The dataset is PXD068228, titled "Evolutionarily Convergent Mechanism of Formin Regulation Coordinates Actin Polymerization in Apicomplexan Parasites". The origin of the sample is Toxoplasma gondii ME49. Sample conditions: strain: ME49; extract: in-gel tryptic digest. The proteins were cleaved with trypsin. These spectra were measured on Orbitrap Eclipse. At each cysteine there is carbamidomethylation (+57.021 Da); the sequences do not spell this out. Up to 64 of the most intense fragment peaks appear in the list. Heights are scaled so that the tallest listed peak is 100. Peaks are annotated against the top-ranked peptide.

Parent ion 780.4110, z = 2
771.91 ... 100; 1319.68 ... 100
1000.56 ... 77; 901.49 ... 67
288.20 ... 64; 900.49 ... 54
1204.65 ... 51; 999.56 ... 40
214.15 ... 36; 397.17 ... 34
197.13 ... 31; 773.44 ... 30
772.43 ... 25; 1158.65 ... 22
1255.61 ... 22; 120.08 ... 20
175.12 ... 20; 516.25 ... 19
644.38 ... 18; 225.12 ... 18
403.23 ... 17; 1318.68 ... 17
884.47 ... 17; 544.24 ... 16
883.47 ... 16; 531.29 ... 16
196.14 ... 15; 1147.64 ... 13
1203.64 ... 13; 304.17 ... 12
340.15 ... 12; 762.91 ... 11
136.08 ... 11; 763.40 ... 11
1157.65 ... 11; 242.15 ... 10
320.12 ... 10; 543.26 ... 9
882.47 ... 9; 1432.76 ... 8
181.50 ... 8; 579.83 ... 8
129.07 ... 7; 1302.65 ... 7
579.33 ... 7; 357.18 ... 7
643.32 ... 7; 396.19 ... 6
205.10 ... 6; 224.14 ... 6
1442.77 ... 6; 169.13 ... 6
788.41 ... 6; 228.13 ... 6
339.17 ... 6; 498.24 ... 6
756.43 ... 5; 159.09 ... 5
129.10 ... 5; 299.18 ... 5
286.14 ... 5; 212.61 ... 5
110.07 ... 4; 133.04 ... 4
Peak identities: 175.12: y1 +R; 288.20: y2 +L; 403.23: y3 +D; 531.29: y4 +Q; 644.38: y5 +I; 772.43: y6 +Q; 900.49: y7 +Q; 999.56: y8 +V; 1203.64: y10 +GF; 1318.68: y11 +D; 242.15: b2 +QL; 357.18: b3 +D; 882.47: y7-H2O; 883.47: y7-NH3; 224.14: b2-H2O; 225.12: b2-NH3; 339.17: b3-H2O; 340.15: b3-NH3; 396.19: b4-H2O; 397.17: b4-NH3; 543.26: b5-H2O; 544.24: b5-NH3; 214.15: a2; 771.91: prec-NH3²⁺; 205.10: int. GF; 228.13: int. VQ; 304.17: int. GFV; 320.12: int. DGF; 120.08: F immonium; 884.47: y7-NH3 isotope
Plausible peptides: {"QLDGFVQQIQDLR": "confident, 99%"}
Modifications: none
Chemical formula: C68H110N20O22
Precursor mass error: -1.9 ppm
Matched intensity: 51%
Bonds covered: 10 of 12
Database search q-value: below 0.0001
Organism: Toxoplasma gondii
Order not fixed by the main ion series: Q1-L2, G4-F5